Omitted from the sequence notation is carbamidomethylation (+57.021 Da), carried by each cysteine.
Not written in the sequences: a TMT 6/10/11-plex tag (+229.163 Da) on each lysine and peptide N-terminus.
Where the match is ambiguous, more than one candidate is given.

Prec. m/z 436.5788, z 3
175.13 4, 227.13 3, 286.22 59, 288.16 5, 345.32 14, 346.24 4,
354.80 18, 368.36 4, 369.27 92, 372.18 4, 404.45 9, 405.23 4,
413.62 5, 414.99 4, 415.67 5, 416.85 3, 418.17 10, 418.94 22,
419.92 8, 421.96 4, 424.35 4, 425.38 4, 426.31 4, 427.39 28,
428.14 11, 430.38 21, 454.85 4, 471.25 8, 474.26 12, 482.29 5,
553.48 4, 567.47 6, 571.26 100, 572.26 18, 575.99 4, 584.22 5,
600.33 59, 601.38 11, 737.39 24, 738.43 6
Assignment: AAVEHPEAVR
Conf.: very strong, 99%
Mass error: -3.9 ppm; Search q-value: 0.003; Specificity: one end was not made by the enzyme; Stretches of unproven order: A1-A2, A8-V9
Labelled peaks:
mz,ion
175.13,y1 +R
345.32,y3 +AV
474.26,y4 +E
571.26,y5 +P
286.22,y5++
354.80,y6++ +H
372.18,b2 +AA
471.25,b3 +V
600.33,b4 +E
737.39,b5 +H
369.27,b5++
418.17,b6++ +P
482.29,b7++ +E
567.47,b9++ +AV
572.26,y5 iso1
601.38,b4 iso1
738.43,b5 iso1

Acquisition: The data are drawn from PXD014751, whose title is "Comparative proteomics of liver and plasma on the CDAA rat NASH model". Derived from Rattus norvegicus. Sample details: strain: Han Wistar (RjHan:WI); time: 12 weeks on diet; diet: CDAA and CSAA animals mixed in one TMT plex. Enzyme used for proteolysis: trypsin. These are CID spectra acquired on Orbitrap Fusion Lumos. Fragments were measured at unit resolution, so match them within 0.5 m/z.